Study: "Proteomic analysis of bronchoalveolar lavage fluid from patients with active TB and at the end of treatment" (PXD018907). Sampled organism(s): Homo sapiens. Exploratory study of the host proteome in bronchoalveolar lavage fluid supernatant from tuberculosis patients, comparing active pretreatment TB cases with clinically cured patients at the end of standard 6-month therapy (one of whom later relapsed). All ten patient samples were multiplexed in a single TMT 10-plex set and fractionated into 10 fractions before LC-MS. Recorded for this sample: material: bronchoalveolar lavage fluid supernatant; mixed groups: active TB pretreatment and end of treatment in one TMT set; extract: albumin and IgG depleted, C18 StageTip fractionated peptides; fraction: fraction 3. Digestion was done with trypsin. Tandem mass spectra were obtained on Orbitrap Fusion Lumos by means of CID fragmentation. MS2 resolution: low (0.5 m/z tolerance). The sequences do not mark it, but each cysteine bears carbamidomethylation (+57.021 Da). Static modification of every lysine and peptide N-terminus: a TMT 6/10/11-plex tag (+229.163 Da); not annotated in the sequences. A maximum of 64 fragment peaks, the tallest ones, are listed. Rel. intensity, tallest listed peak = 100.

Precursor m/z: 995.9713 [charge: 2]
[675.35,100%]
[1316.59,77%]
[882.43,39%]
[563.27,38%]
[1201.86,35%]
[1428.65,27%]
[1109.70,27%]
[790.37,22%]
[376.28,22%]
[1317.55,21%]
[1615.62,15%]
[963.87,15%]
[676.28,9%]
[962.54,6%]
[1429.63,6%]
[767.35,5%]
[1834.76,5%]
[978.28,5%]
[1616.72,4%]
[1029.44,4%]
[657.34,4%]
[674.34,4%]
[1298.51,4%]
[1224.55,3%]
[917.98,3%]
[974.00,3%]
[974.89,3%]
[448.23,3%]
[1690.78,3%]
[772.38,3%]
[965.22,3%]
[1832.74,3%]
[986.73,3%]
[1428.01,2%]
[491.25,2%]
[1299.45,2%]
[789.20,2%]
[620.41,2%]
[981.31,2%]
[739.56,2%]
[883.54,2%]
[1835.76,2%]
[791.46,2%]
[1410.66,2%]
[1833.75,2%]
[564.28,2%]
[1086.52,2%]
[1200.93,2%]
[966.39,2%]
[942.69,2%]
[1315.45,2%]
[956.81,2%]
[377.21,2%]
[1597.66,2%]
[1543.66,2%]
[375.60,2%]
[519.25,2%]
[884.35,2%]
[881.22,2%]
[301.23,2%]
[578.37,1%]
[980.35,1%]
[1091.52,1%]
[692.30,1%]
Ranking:
1) AFDGFDFGDDPSDK: 99%
Modifications: only the fixed ones
Explained intensity: 80%
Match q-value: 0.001
Organism: Homo sapiens
Neutral mass: 1989.928 Da
Specificity: one end was not made by the enzyme
Marked peaks: 301.23 -> b1, 376.28 -> y1, 377.21 -> y1 M+1, 448.23 -> b2, 491.25 -> y2, 563.27 -> b3, 564.28 -> b3 M+1, 578.37 -> y3, 620.41 -> b4, 657.34 -> y4-H2O, 675.35 -> y4, 676.28 -> y4 M+1, 767.35 -> b5, 790.37 -> y5, 791.46 -> y5 M+1, 882.43 -> b6, 883.54 -> b6 M+1, 962.54 -> y7, 1029.44 -> b7, 1086.52 -> b8, 1091.52 -> y8-H2O, 1109.70 -> y8, 1224.55 -> y9, 1298.51 -> b10-H2O, 1299.45 -> b10-H2O M+1, 1316.59 -> b10, 1317.55 -> b10 M+1, 1410.66 -> y11-H2O, 1428.65 -> y11, 1429.63 -> y11 M+1, 1597.66 -> b13-H2O, 1615.62 -> b13, 1616.72 -> b13 M+1, 1690.78 -> y13